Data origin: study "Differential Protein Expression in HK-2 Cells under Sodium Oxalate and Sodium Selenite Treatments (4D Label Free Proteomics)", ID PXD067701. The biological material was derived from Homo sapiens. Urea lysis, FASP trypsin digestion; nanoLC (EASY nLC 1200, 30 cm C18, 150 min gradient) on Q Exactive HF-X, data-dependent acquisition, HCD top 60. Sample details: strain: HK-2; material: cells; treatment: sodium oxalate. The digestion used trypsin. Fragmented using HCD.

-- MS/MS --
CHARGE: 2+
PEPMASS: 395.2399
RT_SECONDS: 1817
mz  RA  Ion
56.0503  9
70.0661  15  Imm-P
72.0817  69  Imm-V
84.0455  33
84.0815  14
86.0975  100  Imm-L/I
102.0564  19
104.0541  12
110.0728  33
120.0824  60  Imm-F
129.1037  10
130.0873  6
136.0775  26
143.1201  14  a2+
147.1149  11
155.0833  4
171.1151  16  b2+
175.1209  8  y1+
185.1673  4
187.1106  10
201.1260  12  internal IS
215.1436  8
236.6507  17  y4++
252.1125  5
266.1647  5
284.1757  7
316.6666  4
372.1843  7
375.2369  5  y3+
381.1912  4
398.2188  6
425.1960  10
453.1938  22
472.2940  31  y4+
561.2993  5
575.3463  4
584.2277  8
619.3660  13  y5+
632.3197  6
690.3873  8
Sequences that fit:
1. VAFPISR: 98%
Modifications: none | Molecular formula: C37H60N10O9 | Calculated mass: 788.4545 Da | Mass error: +13.6 ppm | Matched intensity: 55% | Backbone bonds with an ion: 4 of 6 | From protein: Twinfilin-1 (TWF1, Q12792) | Residues: 178-184 | Species: Homo sapiens | Neutral mass: 788.465 Da | Stretches of unproven order: V1-A2, I5-S6